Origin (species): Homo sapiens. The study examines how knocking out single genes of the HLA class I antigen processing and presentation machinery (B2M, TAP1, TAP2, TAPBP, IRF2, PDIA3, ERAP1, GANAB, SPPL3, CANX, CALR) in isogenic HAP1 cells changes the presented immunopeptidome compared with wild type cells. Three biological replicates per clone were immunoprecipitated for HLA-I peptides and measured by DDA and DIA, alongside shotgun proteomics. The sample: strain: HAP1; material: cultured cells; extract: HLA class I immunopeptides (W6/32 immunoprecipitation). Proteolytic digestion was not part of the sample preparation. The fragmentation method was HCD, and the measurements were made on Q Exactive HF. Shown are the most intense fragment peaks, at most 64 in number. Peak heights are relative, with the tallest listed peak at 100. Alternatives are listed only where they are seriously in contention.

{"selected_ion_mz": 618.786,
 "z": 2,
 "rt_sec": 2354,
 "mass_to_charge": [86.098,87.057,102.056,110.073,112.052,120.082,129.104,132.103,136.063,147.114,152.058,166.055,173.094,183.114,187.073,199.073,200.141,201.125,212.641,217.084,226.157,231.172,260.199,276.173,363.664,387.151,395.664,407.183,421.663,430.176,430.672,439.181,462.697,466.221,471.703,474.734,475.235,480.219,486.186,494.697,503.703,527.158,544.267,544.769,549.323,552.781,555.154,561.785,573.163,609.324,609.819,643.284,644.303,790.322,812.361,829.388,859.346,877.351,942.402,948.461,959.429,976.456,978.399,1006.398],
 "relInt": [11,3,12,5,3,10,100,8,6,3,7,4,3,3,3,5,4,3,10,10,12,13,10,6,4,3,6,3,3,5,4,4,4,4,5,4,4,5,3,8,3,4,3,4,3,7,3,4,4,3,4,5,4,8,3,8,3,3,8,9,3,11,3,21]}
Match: GERGNEM[+15.9949]SEVL, firm, 99%
Chemical formula: C48H81N15O21S | Explained intensity: 30% | Bond coverage: 6 of 10 | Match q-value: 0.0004 | Protein match: V-type proton ATPase catalytic subunit A (ATP6V1A, P38606) | Organism: Homo sapiens | Observed mass: 1235.557 Da
Fragment ions:
86.10,imm L/I
87.06,imm N
102.06,imm E
132.10,y1
187.07,b2
231.17,y2
387.15,b7-NH3++
395.66,b7++
430.18,b8-H2O++
430.67,b8-NH3++
439.18,b8++
494.70,b9-H2O++
503.70,b9++
643.28,b6
790.32,b7
859.35,b8-H2O
877.35,b8
942.40,b9-CH4SO
978.40,a9
1006.40,b9